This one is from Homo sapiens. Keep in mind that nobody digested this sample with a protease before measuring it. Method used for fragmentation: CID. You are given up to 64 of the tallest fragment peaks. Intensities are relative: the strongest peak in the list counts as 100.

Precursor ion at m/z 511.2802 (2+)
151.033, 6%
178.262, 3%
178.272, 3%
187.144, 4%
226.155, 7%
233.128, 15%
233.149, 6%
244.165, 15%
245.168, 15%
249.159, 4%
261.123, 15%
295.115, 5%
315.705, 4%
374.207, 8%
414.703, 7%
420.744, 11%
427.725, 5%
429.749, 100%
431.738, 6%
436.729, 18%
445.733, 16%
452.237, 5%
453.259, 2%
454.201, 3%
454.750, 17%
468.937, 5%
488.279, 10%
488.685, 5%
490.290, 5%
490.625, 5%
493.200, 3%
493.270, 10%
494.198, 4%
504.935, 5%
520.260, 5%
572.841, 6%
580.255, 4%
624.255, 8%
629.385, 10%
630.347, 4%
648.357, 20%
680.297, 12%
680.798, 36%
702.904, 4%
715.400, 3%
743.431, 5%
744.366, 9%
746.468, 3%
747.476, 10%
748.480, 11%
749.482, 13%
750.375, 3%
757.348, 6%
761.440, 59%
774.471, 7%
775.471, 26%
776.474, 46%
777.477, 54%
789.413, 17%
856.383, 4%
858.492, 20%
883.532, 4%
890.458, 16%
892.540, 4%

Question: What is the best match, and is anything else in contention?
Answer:
* YPLKTGETI [99%]

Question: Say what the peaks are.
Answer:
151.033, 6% [none]
178.262, 3% [none]
178.272, 3% [none]
187.144, 4% [none]
226.155, 7% [none]
233.128, 15% [a2]
233.149, 6% [y2]
244.165, 15% [none]
245.168, 15% [none]
249.159, 4% [none]
261.123, 15% [b2]
295.115, 5% [none]
315.705, 4% [none]
374.207, 8% [b3]
414.703, 7% [none]
420.744, 11% [y8-H2O²⁺]
427.725, 5% [none]
429.749, 100% [y8²⁺]
431.738, 6% [none]
436.729, 18% [b8-H2O²⁺]
445.733, 16% [b8²⁺]
452.237, 5% [none]
453.259, 2% [none]
454.201, 3% [none]
454.750, 17% [none]
468.937, 5% [none]
488.279, 10% [none]
488.685, 5% [none]
490.290, 5% [none]
490.625, 5% [none]
493.200, 3% [none]
493.270, 10% [none]
494.198, 4% [none]
504.935, 5% [none]
520.260, 5% [y5]
572.841, 6% [none]
580.255, 4% [none]
624.255, 8% [none]
629.385, 10% [none]
630.347, 4% [y6-H2O]
648.357, 20% [y6]
680.297, 12% [none]
680.798, 36% [none]
702.904, 4% [none]
715.400, 3% [none]
743.431, 5% [y7-H2O]
744.366, 9% [none]
746.468, 3% [none]
747.476, 10% [none]
748.480, 11% [none]
749.482, 13% [none]
750.375, 3% [none]
757.348, 6% [none]
761.440, 59% [y7]
774.471, 7% [none]
775.471, 26% [none]
776.474, 46% [none]
777.477, 54% [none]
789.413, 17% [b7]
856.383, 4% [none]
858.492, 20% [y8]
883.532, 4% [none]
890.458, 16% [b8]
892.540, 4% [none]

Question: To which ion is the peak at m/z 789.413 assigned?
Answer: m/z 789.413 is b7: the first 7 residues (YPLKTGE), charge 1+.

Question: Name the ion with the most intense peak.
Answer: For m/z 429.749, the assignment is y8²⁺: the last 8 residues (PLKTGETI), charge 2+.

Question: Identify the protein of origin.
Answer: Phospholipid phosphatase 3 (PLPP3, O14495), residues 75 to 83.

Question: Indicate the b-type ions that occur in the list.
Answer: b2, b3, b7 and b8.